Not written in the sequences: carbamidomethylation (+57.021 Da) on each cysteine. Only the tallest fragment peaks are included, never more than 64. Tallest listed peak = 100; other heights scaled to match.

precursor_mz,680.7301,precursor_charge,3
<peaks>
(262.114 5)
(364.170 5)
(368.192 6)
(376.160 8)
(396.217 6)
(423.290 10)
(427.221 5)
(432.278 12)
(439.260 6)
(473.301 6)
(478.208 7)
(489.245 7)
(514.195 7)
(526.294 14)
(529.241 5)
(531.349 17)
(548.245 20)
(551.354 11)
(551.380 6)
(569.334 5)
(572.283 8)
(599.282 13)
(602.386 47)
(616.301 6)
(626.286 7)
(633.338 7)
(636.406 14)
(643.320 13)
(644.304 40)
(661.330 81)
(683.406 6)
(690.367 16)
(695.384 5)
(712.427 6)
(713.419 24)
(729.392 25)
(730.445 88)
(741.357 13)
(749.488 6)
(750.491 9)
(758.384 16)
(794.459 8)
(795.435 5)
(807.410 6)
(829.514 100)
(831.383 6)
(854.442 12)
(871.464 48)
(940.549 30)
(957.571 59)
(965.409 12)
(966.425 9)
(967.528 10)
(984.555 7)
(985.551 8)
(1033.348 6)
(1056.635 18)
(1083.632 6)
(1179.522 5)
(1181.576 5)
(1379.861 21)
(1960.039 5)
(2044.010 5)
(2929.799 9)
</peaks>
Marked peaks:
| m/z | ion |
|---|---|
| 432.28 | y(4) |
| 531.35 | y(5) +V |
| 602.39 | y(6) +A |
| 730.45 | y(7) +Q |
| 829.51 | y(8) +V |
| 957.57 | y(9) +Q |
| 1056.64 | y(10) +V |
| 1379.86 | y(13) +PLL |
| 548.25 | b(5) |
| 661.33 | b(6) +L |
| 758.38 | b(7) +P |
| 871.46 | b(8) +L |
| 984.56 | b(9) +L |
| 713.42 | y(7)-NH3 |
| 940.55 | y(9)-NH3 |
| 643.32 | b(6)-H2O |
| 644.30 | b(6)-NH3 |
| 741.36 | b(7)-NH3 |
| 854.44 | b(8)-NH3 |
| 967.53 | b(9)-NH3 |
| 633.34 | a(6) |
| 376.16 | int(FNN) |
| 489.25 | int(FNNL) |
| 551.35 | int(PLLVQ) |
| 985.55 | b(9) isotope |
Interpretation: ATFNNLPLLVQVQAVSVVK (99%)
Molecular formula: C94H158N24O26; Calculated mass: 2039.1779 Da; Precursor error: -4.6 ppm; Explained intensity: 70%; Bonds covered: 11 of 18; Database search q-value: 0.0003; From protein: Prominin-2 (Prom2, Q3UUY6); Residues: 354-372; Measured neutral mass: 2039.168 Da; Order not fixed by the main ion series: A1-N5, S16-K19

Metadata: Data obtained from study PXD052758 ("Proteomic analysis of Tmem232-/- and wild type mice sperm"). The sample under study is from Mus musculus. Sample details: material: sperm from caudal epididymis; time: 8 weeks old; multiplexed genotypes: Tmem232 knockout and wild type. Cleavage enzyme: trypsin. Analysis was carried out on timsTOF Pro. These are deconvoluted peaks, so an ion of higher charge, the precursor included, can appear at its 1+ m/z.